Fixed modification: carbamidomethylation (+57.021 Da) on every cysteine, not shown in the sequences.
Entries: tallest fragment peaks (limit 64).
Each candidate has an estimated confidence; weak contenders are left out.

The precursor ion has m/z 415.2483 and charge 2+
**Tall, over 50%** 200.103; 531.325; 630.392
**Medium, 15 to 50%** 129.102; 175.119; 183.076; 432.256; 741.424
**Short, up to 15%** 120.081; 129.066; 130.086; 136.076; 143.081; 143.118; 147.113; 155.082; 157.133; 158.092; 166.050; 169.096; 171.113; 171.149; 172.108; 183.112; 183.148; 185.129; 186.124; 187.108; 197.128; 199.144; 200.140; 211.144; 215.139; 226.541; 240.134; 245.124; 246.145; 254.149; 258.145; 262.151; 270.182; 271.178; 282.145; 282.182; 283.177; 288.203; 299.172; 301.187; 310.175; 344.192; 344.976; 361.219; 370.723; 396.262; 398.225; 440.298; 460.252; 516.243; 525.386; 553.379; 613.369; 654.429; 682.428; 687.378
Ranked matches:
1. AQVVAVSR - near certain
Molecular formula: C35H64N12O11
Bonds covered: 6 of 7
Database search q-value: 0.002
Protein: Type I restriction enzyme endonuclease subunit (Ferpe_0555, H9UAZ7)
Location: 563-570
Protein's organism: Fervidobacterium pennivorans
Precursor neutral mass: 828.482 Da
Peak annotations:
143.12 VA-CO internal
158.09 y(1)-NH3
169.10 VS-H2O internal
171.11 VA internal
171.15 VV-CO internal
172.11 a(2)
175.12 y(1)
183.08 b(2)-NH3
187.11 VS internal
199.14 VV internal
200.10 b(2)
240.13 AVS-H2O internal
245.12 y(2)-NH3
258.15 AVS internal
262.15 y(2)
270.18 VVA internal
271.18 a(3)
282.15 b(3)-NH3
299.17 b(3)
344.19 y(3)-NH3
361.22 y(3)
370.72 y(7)-H2O 2+
432.26 y(4)
531.33 y(5)
613.37 y(6)-NH3
630.39 y(6)
741.42 y(7)-NH3

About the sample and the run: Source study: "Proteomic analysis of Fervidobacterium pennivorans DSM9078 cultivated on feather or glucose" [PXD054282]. Sample source (organism): Fervidobacterium pennivorans DSM 9078. Sample conditions: strain: DSM 9078; genome: CP003260. The proteins underwent trypsin digestion. Measured on Orbitrap Exploris 480.